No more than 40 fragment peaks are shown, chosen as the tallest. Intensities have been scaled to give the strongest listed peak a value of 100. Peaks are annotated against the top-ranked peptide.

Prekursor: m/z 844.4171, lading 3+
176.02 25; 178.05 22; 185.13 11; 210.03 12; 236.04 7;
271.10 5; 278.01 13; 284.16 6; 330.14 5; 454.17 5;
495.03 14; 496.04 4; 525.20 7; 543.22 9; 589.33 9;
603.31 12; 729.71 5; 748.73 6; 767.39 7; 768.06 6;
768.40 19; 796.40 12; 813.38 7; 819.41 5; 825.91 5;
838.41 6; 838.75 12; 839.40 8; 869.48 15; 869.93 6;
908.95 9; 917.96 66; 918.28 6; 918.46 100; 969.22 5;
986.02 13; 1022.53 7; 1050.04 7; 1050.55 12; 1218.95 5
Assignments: y1 +R[Label:13C(6)15N(4)] 185.13; y8 869.48; y11 2+ +AAR[Label:13C(6)15N(4)] 589.33; y15 2+ 768.40; y16 2+ +D 825.91; y18 2+ +PS 917.96; y19 2+ +K[Label:13C(6)15N(2)] 986.02; y21 2+ +GA 1050.04; y24 3+ +GGS 767.39; y25 3+ +S 796.40; y18-H2O 2+ 908.95; b4-H2O 271.10; b8-H2O 543.22; prec-H2O 3+ 838.41; prec-NH3 3+ 838.75; y18 2+ 13C 918.46; y21 2+ 13C 1050.55
Top candidate: GSSGGSGAK[Label:13C(6)15N(2)]PSDAASEAAR[Label:13C(6)15N(4)]PATSTLNR[Label:13C(6)15N(4)]
Assignment confidence: 90%
Precursor mass error: -2.8 ppm
Bonds covered: 10 of 26
Species: Homo sapiens
Measured neutral mass: 2530.229 Da
Residues the ladder does not order: G1-S2, G4-S6, G7-A8, P10-S11, A13-E16, A17-R19, P20-N26

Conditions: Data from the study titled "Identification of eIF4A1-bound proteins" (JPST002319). The sample originates from Homo sapiens. The sample: strain: HEK293; material: cells; extract: streptavidin pulldown; silac mix: light naive cells vs heavy SBP-tagged eIF4A1-expressing cells. Digest: trypsin. Instrument: Q Exactive.